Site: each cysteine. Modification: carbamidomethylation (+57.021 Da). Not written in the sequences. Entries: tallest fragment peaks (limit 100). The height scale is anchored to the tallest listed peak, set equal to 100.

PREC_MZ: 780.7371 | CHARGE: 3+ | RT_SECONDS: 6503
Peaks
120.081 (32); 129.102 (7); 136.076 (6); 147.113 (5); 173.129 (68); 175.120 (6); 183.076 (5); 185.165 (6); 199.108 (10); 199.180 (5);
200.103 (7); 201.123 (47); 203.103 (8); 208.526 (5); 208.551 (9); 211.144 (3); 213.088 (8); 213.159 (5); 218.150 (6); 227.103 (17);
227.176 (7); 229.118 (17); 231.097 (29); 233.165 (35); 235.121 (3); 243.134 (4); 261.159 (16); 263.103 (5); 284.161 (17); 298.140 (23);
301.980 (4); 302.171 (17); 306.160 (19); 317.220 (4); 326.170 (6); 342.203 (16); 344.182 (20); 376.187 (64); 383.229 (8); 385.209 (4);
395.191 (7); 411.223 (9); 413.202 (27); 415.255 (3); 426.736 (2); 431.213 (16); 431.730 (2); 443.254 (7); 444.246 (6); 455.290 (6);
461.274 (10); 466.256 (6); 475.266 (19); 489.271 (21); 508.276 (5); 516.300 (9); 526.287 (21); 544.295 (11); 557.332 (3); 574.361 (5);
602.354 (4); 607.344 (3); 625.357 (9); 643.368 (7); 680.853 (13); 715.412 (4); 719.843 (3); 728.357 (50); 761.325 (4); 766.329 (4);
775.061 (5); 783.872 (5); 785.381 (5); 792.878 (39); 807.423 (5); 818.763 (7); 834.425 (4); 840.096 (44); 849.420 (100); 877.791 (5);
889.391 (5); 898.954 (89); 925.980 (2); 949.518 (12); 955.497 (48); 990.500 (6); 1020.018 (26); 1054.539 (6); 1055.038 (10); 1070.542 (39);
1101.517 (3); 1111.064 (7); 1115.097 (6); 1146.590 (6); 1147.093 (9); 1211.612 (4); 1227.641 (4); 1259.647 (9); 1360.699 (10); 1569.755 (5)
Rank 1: SLTELVLEPLRAEQYYEMR - confident
Mods: none
Monoisotopic mass: 2339.1831 Da
Precursor error: +2.7 ppm
Bond coverage: 11 of 18
Organism: Arabidopsis thaliana
Measured neutral mass: 2339.189 Da
Stretches of unproven order: S1-L2, P9-E13, Y15-E17
Matched peaks: [(136.076, "imm. Y"), (173.129, "a2+"), (175.120, "y1+"), (185.165, "int. LV-CO"), (199.108, "int. EP-CO"), (201.123, "b2+"), (203.103, "int. TE-CO"), (211.144, "int. PL"), (213.088, "int. TE-H2O"), (213.159, "int. LV"), (227.103, "int. EP"), (231.097, "int. TE"), (243.134, "int. EL"), (284.161, "b3-H2O+"), (302.171, "b3+"), (306.160, "y2+"), (326.170, "int. LTE-H2O"), (342.203, "int. ELV"), (344.182, "int. LTE"), (413.202, "b4-H2O+"), (431.213, "b4+"), (455.290, "int. ELVL"), (516.300, "a5+"), (526.287, "b5-H2O+"), (544.295, "b5+"), (625.357, "b6-H2O+"), (643.368, "b6+"), (719.843, "y11-NH3++"), (728.357, "y11++"), (761.325, "y5+"), (775.061, "precursor-NH3+++"), (783.872, "y12-H2O++"), (792.878, "y12++"), (849.420, "y13++"), (889.391, "y6+"), (898.954, "y14++"), (955.497, "y15++"), (1020.018, "y16++"), (1070.542, "y17++")]

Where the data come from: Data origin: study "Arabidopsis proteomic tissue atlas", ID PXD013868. The analysed material came from Arabidopsis thaliana. The sample: strain: Columbia-0; genotype: wild type. Protein cleavage by trypsin. The mass spectrometer used was Q Exactive HF, with HCD as the fragmentation method.